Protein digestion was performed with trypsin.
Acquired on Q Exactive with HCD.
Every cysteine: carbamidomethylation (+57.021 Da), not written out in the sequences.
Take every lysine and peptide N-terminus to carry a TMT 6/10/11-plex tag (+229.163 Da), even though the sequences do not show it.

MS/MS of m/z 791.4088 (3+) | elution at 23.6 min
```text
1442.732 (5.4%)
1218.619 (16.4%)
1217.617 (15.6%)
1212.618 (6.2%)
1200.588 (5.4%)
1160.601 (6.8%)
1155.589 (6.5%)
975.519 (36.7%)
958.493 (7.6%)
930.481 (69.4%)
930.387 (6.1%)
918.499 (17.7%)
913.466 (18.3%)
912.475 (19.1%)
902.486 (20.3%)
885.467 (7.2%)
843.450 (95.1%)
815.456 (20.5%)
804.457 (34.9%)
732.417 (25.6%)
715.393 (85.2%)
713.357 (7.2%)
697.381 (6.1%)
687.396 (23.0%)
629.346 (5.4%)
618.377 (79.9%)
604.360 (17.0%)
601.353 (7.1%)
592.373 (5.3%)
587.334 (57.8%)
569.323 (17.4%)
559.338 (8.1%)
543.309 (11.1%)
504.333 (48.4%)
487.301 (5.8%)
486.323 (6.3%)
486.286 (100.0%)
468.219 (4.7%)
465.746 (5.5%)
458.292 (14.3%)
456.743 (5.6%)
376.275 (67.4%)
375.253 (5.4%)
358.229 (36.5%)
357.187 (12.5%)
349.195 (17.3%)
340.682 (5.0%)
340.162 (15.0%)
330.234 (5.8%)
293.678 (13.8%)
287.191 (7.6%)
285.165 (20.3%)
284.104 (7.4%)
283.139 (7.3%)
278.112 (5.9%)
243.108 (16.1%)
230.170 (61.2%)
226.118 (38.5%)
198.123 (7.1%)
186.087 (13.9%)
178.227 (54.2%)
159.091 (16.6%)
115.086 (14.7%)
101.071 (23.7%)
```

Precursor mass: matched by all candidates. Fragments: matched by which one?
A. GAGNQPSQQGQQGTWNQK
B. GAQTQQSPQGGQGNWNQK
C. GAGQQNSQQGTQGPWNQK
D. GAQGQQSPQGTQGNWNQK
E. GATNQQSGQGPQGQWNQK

Select B (GAQTQQSPQGGQGNWNQK). Number of matched b and y ions: 7 for A, 18 for B, 7 for C, 10 for D and 6 for E.

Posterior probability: 0.99
Peak identities: imm Q 101.071, imm W 159.091, QG internal 186.087, PQ-28 internal 198.123, PQ internal 226.118, cleaved tag 230.170, NQ internal 243.108, PQG internal 283.139, b(1) 287.191, a(2) 330.234, PQGG internal 340.162, b(2) 358.229, y(1) 376.275, a(3) 458.292, PQGGQ internal 468.219, b(3) 486.286, y(2)-18 486.323, y(2) 504.333, a(4) 559.338, b(4)-18 569.323, b(4) 587.334, y(3)-17 601.353, y(3) 618.377, a(5) 687.396, b(5)-18 697.381, y(11)-17(2+) 713.357, b(5) 715.393, y(4) 804.457, a(6) 815.456, b(6) 843.450, a(7) 902.486, b(7)-18 912.475, y(5) 918.499, b(7) 930.481, y(6)-17 958.493, y(6) 975.519, b(9) 1155.589, y(8) 1160.601, y(9)-17 1200.588, b(10) 1212.618, y(9) 1217.617, y(9)+i 1218.619, y(11) 1442.732